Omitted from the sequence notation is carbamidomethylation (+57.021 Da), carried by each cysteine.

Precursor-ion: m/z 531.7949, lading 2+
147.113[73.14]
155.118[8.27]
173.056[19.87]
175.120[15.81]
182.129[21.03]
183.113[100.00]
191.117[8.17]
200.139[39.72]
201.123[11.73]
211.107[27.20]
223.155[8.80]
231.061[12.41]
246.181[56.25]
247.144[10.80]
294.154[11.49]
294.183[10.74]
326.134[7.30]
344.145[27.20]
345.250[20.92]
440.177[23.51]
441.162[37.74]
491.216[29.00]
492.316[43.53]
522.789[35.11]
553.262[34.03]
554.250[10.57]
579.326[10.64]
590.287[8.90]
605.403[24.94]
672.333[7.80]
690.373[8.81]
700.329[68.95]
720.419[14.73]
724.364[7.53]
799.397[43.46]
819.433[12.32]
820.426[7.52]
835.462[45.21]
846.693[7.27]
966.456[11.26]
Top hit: QVDDIFVVK [0.99]
Chemical formula: C49H79N11O15
Calculated mass: 1061.5757 Da
Precursor error: -0.4 ppm
Intensity explained: 68%
Protein: Protein-PII uridylyltransferase (B9G79_09310, A0A1Z3N8I9)
Location: 743-751
Taxon: Bdellovibrio bacteriovorus
Order taken from the database: Q1-V2
Identified fragments:
ion	m/z
y1+	147.113
a2+	200.139
b2-NH3+	211.107
int DD	231.061
y2+	246.181
int FV	247.144
b3-NH3+	326.134
int DDI	344.145
y3+	345.250
b4-H2O+	440.177
b4-NH3+	441.162
int DDIF	491.216
y4+	492.316
prec-H2O++	522.789
b5-H2O+	553.262
b5-NH3+	554.250
y5+	605.403
b6-H2O+	700.329
b7-H2O+	799.397
y7+	835.462

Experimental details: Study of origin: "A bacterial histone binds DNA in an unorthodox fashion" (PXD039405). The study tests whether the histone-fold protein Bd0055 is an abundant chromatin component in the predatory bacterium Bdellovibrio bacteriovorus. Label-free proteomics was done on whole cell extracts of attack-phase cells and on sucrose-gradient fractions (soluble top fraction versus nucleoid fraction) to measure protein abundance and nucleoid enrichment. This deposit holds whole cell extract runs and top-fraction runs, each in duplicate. Sample conditions: organism: Bdellovibrio bacteriovorus; material: cells; extract: whole cell extract; method: Q Exactive, HCD, 120 min gradient. Enzyme: trypsin. Fragmentation used: HCD.